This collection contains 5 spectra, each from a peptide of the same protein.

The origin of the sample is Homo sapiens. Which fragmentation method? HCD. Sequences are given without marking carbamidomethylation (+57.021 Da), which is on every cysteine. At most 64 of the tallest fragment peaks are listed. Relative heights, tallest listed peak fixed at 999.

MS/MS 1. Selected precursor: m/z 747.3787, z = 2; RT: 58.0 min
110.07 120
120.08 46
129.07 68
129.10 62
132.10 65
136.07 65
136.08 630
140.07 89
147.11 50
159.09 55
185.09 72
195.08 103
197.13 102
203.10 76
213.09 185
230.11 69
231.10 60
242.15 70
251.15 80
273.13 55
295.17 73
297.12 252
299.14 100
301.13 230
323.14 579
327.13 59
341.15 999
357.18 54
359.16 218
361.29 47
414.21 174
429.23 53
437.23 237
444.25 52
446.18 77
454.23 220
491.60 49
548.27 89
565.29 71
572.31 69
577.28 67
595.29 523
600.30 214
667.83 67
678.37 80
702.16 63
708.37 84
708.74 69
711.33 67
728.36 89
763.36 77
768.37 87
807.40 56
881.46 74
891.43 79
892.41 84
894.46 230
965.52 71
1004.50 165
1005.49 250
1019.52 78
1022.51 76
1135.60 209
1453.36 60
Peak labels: y(1) +L = 132.10, y(2) +Y = 295.17, y(4) +HY = 595.29, y(5) +L = 708.37, y(6) +W = 894.46, y(7) +Q = 1022.51, y(8) +L = 1135.60, b(2) +ET = 231.10, b(3) +Q = 359.16, b(5) +LQ = 600.30, y(4)-H2O = 577.28, y(7)-NH3 = 1005.49, b(2)-H2O = 213.09, b(3)-H2O = 341.15, b(4)-H2O = 454.23, b(6)-H2O = 768.37, b(7)-H2O = 881.46, a(2) = 203.10, a(5) = 572.31, internal TQ = 230.11, internal QL = 242.15, internal LH = 251.15, internal HY-CO = 273.13, internal YY-CO = 299.14, internal HY = 301.13, internal YY = 327.13, internal LHY = 414.21, internal WLH = 437.23, imm(H) = 110.07, imm(Y) = 136.08, imm(W) = 159.09
Peptide call: ETQLQWLHYYL
Confidence in the match: secure, 99%

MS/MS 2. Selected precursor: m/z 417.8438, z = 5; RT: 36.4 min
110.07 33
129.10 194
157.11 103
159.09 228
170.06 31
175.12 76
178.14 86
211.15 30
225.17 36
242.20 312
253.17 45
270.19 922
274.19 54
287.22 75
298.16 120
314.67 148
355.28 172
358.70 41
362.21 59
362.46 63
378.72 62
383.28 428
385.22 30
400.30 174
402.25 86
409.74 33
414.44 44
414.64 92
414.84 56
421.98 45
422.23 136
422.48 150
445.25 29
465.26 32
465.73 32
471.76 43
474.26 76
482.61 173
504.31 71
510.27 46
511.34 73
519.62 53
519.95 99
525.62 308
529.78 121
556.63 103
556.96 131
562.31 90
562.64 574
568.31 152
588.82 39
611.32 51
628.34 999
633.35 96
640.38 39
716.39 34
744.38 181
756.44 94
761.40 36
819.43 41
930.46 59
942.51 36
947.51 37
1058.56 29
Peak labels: y(1) +R = 175.12, y(2) +V = 274.19, y(3) +Q = 402.25, y(5) +PE = 628.34, y(5)++ = 314.67, y(6) +K = 756.44, y(6)++ = 378.72, y(7) +W = 942.51, y(7)++ = 471.76, y(9)++ +PH = 588.82, y(11)+++ +LR = 482.61, y(12)+++ +E = 525.62, y(13)+++ +Q = 568.31, b(2) +RL = 270.19, b(3) +I = 383.28, b(4) +Q = 511.34, b(5) +E = 640.38, y(1)-H2O = 157.11, y(3)-NH3 = 385.22, y(5)-NH3 = 611.32, b(2)-NH3 = 253.17, a(2) = 242.20, a(3) = 355.28, prec-NH3^5 = 414.44, internal LRPH = 504.31, imm(H) = 110.07, imm(W) = 159.09, prec-NH3^5 isotope = 414.64, prec-NH3^5 2nd isotope = 414.84
Peptide call: RLIQELRPHWKPEQVR
Confidence in the match: secure, 99%

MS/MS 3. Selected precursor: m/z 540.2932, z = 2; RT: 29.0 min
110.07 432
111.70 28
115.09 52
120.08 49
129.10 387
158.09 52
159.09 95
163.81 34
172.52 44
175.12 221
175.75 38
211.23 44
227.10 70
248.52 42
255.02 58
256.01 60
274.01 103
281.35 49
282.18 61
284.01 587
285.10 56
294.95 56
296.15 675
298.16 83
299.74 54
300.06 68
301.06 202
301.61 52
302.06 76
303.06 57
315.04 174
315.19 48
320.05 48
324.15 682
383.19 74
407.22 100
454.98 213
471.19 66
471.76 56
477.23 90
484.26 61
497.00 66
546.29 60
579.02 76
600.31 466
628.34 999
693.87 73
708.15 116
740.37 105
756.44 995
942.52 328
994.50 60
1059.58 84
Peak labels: y(1) +R = 175.12, y(5) = 628.34, y(6) +K = 756.44, y(7) +W = 942.52, y(7)++ = 471.76, b(2) +HW = 324.15, y(1)-NH3 = 158.09, a(2) = 296.15, internal PE = 227.10, imm(H) = 110.07, imm(W) = 159.09
Peptide call: HWKPEQVR
Confidence in the match: probable, 95%

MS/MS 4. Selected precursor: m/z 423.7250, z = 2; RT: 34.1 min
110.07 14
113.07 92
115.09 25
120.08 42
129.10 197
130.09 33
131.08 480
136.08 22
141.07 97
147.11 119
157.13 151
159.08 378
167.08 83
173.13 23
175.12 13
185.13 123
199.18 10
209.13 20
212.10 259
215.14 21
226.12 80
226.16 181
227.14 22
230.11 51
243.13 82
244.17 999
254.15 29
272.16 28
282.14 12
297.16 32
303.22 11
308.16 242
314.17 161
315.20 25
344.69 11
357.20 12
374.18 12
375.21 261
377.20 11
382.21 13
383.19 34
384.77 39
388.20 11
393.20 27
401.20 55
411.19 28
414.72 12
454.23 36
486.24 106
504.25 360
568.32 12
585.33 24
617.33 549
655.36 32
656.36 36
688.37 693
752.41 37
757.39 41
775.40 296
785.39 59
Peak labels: y(1) +K = 147.11, y(2) +P = 244.17, y(3) +M = 375.21, y(4) +E = 504.25, y(5) +L = 617.33, y(6) +A = 688.37, y(6)++ = 344.69, y(7) +S = 775.40, y(7)++ = 388.20, b(2) +AS = 159.08, b(3) +A = 230.11, y(1)-H2O = 129.10, y(1)-NH3 = 130.09, y(2)-H2O = 226.16, y(2)-NH3 = 227.14, y(3)-H2O = 357.20, y(4)-H2O = 486.24, y(7)-H2O = 757.39, b(2)-H2O = 141.07, b(3)-H2O = 212.10, b(5)-H2O = 454.23, a(2) = 131.08, prec-H2O++ = 414.72, internal AL-CO = 157.13, internal AL = 185.13, internal LE-CO = 215.14, internal LE = 243.13, internal SAL-H2O = 254.15, internal SAL = 272.16, internal ALE = 314.17, internal LEM = 374.18, internal SALE = 401.20
Peptide call: ASALEMPK
Confidence in the match: secure, 99%

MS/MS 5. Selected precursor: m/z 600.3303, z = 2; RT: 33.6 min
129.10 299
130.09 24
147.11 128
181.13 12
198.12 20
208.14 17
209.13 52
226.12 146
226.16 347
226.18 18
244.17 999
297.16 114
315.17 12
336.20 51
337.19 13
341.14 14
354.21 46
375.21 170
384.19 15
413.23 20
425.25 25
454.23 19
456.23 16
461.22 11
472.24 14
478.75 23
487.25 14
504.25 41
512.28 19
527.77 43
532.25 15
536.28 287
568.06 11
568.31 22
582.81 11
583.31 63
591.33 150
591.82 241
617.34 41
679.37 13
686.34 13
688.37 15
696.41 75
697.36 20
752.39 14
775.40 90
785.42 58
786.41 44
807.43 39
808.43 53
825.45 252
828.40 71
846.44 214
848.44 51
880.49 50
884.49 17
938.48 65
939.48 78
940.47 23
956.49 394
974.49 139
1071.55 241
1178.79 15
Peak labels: y(1) +K = 147.11, y(2) +P = 244.17, y(3) +M = 375.21, y(4) +E = 504.25, y(5) +L = 617.34, y(6) +A = 688.37, y(7) +S = 775.40, y(8) +A = 846.44, y(9) +Q = 974.49, y(10) +P = 1071.55, y(10)++ = 536.28, b(2) +KP = 226.16, b(3) +Q = 354.21, b(4) +A = 425.25, b(5) +S = 512.28, b(6) +A = 583.31, b(7) +L = 696.41, b(8) +E = 825.45, b(8)++ = 413.23, b(9) +M = 956.49, b(9)++ = 478.75, y(1)-H2O = 129.10, y(1)-NH3 = 130.09, y(10)-NH3++ = 527.77, b(2)-H2O = 208.14, b(2)-NH3 = 209.13, b(3)-H2O = 336.20, b(3)-NH3 = 337.19, b(8)-NH3 = 808.43, b(9)-H2O = 938.48, prec-H2O++ = 591.33, prec-NH3++ = 591.82, internal PQ-CO = 198.12, internal PQ = 226.12, internal PQA = 297.16, internal PQAS = 384.19, internal PQASAL = 568.31, b(9)-H2O isotope = 939.48
Peptide call: KPQASALEMPK
Confidence in the match: secure, 99%

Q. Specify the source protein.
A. Ethanolamine kinase 2 (ETNK2, Q9NVF9).

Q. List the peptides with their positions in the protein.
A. RLIQELRPHWKPEQVR (69-84), HWKPEQVR (77-84), ETQLQWLHYYL (303-313), KPQASALEMPK (376-386), ASALEMPK (379-386).

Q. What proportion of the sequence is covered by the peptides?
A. The coverage comes to 38 of 386 residues, or 10%.